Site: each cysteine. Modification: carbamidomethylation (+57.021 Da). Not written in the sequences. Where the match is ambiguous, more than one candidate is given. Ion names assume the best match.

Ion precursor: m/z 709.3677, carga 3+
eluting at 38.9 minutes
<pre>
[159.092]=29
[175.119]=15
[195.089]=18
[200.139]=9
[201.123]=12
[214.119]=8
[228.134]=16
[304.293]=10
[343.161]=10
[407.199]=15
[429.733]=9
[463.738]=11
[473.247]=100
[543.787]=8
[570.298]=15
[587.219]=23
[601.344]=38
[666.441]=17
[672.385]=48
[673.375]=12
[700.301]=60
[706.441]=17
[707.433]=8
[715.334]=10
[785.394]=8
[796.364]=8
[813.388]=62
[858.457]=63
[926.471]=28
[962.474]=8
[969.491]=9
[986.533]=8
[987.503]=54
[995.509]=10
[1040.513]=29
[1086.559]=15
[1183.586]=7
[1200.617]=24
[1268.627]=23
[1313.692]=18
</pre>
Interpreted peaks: {"y1 +R": 175.119, "y4 +PSN": 473.247, "y5 +K": 601.344, "y6 +A": 672.385, "y7 +W": 858.457, "y7(2+)": 429.733, "y8 +E": 987.503, "y9 +V": 1086.559, "y9(2+)": 543.787, "y10 +N": 1200.617, "y11 +L": 1313.692, "b2 +HG": 195.089, "b5 +YDN": 587.219, "b6 +L": 700.301, "b7 +L": 813.388, "b7(2+)": 407.199, "b8 +L": 926.471, "b8(2+)": 463.738, "b9 +N": 1040.513, "b10(2+) +V": 570.298, "b11 +E": 1268.627, "y8-H2O": 969.491, "y10-NH3": 1183.586, "b7-NH3": 796.364, "a7": 785.394, "int. AK": 200.139, "int. NV": 214.119, "int. NL": 228.134, "int. DNL": 343.161, "immonium W": 159.092}
Peptide candidates: {"HGYDNLLLNVEWAKPSNR": "99%"}
Monoisotopic mass: 2125.0705 Da; Bonds covered: 12 of 17; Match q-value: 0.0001; Protein match: Eukaryotic translation initiation factor 3 subunit G (TGGT1_294670, A0A125YLN2); Residues: 258-275; Species: Toxoplasma gondii; Order taken from the database: H1-G2, Y3-N5, P15-N17

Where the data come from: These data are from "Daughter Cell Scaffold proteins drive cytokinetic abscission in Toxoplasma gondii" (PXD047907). The analysed material came from Toxoplasma gondii GT1. The study characterises Daughter Cell Scaffold proteins (DCS1, DCS2, PP2A-B2/DCS3) needed for cytokinetic abscission in Toxoplasma gondii tachyzoites. HA-tagged auxin-degradable strains and the parental Tir1 strain were used in anti-HA co-immunoprecipitations, with input and bound fractions analysed by mass spectrometry to find interacting partners. Sample conditions: material: tachyzoites. Cleavage enzyme: trypsin. Run on Q Exactive.